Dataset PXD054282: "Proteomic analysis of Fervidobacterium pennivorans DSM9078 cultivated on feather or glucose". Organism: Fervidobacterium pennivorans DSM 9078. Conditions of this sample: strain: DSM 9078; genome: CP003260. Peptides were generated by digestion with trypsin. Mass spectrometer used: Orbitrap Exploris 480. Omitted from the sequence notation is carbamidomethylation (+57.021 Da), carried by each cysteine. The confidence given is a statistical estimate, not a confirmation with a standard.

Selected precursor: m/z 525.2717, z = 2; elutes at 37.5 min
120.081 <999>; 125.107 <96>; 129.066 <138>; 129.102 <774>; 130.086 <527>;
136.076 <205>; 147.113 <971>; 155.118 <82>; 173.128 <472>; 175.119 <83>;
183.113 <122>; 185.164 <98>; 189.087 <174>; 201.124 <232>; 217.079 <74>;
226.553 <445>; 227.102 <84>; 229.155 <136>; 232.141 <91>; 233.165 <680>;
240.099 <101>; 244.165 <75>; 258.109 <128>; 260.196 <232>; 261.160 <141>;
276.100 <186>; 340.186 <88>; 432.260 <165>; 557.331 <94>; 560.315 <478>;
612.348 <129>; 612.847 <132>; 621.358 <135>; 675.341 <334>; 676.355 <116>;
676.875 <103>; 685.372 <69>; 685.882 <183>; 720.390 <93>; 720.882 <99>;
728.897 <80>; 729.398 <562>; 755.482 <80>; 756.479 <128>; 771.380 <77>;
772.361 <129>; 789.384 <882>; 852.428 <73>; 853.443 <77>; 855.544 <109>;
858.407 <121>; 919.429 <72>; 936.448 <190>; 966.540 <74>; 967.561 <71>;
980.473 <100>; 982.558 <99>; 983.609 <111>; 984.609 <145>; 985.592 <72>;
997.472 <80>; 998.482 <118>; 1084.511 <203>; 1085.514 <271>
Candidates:
  LFNDGATVGR (prob. 0.99)
Mods: none
Chemical formula: C45H72N14O15
Theoretical neutral mass: 1048.5302 Da
Mass error: -1.2 ppm
Explained intensity: 32%
Cleavages seen: 7 of 9
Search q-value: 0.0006
Protein's organism: Fervidobacterium pennivorans
Precursor neutral mass: 1048.529 Da
Peptide ends: one end was not made by the enzyme
Labelled peaks: 120.08 = immonium F | 175.12 = y1 | 232.14 = y2 | 233.17 = a2 | 261.16 = b2 | 432.26 = y4 | 560.32 = y6 | 675.34 = y7 | 771.38 = y8-H2O | 772.36 = y8-NH3 | 789.38 = y8 | 919.43 = y9-NH3 | 936.45 = y9